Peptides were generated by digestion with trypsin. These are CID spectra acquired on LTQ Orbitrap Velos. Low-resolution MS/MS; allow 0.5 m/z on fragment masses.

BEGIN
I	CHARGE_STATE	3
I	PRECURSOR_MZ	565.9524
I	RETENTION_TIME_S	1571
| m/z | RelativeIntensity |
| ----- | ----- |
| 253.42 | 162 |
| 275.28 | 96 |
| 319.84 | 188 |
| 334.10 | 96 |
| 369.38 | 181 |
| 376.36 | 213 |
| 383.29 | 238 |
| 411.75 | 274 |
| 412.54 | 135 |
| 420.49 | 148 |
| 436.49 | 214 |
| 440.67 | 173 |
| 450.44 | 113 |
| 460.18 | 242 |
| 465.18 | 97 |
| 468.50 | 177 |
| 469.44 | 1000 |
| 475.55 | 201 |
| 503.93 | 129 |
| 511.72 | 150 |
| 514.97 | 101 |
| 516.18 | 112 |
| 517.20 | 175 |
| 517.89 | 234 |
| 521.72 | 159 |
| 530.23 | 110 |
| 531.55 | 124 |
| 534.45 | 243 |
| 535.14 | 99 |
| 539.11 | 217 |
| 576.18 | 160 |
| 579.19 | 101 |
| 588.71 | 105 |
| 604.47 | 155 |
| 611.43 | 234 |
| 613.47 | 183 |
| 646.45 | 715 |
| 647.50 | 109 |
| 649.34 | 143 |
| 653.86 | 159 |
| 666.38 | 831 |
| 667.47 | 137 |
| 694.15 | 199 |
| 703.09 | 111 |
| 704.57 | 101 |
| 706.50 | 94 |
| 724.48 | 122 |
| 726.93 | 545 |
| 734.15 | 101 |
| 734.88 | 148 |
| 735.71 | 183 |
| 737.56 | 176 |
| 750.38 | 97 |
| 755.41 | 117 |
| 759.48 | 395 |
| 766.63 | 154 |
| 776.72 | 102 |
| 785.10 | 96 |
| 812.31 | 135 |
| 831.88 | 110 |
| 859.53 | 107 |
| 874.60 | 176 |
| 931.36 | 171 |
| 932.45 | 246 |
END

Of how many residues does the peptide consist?
Its length is 16 residues.

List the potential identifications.
DQERHVGDLGNVTAGK
Match confidence: almost certain

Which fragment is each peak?
275.28 (y3), 376.36 (y4), 383.29 (b6(2+)), 469.44 (b8(2+)), 611.43 (b11(2+)), 646.45 (y7), 647.50 (y7 M+1), 649.34 (b5-17), 666.38 (b5), 667.47 (b5 M+1), 726.93 (y14(2+)), 759.48 (y8), 874.60 (y9)